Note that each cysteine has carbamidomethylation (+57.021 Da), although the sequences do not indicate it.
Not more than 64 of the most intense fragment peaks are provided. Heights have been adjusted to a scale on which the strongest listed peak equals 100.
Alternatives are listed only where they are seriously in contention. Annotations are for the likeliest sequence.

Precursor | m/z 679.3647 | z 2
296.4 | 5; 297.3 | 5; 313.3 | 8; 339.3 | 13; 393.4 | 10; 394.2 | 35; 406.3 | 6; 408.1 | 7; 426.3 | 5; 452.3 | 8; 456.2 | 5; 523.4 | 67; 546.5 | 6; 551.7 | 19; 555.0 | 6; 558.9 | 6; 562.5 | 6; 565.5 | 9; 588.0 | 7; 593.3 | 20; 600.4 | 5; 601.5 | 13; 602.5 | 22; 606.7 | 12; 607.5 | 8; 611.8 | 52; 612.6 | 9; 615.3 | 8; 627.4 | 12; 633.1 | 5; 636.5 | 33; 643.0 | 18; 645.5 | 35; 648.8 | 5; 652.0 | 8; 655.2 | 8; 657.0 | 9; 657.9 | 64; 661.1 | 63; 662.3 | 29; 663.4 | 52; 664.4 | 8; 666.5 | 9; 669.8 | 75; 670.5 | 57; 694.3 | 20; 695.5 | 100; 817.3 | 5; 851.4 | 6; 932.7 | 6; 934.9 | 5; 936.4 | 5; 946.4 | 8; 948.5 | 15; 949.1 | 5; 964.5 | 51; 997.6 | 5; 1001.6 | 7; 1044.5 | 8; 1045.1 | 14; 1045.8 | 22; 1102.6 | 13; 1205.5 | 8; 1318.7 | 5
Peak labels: y4 at 394.2 | y7 +PGF at 695.5 | y9 +GV at 851.4 | y9^2 at 426.3 | y10 +P at 948.5 | y11 +P at 1045.8 | y11^2 at 523.4 | y12 +G at 1102.6 | y12^2 at 551.7 | y13^2 +T at 602.5 | b4 at 313.3 | b8 at 663.4 | b10 +PG at 817.3 | b11 +F at 964.5 | b14 +PGS at 1205.5 | y7-H2O^2 at 339.3 | y13-H2O^2 at 593.3 | b8-H2O at 645.5 | b11-H2O at 946.4 | parent-H2O^2 at 670.5 | b8 M+1 at 664.4
Rank 1: GPTGPPGVPGFPGSK(+6.02) 99%
Modified residues: a heavy SILAC label on K15
Chemical formula: C56[13C]6H94N16O18
Precursor mass error: +1.1 ppm
Backbone bonds with an ion: 9 of 14
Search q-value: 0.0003
Protein: Collagen alpha-1(X) chain (Col10a1, Q05306)
Position in protein: 452-466
Neutral mass: 1356.715 Da
Stretches of unproven order: G1-P2, G7-V8, P9-G10, P12-S14

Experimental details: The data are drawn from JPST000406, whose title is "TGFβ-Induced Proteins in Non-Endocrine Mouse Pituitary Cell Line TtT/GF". The sample material stems from Mus musculus. Conditions of this sample: strain: TtT/GF; material: cultured cells; silac mix: vehicle (light) and TGFβ (heavy); fraction: fraction 24. Digest: trypsin. MS/MS acquired on LTQ Orbitrap. MS2 resolution: low (0.5 m/z tolerance).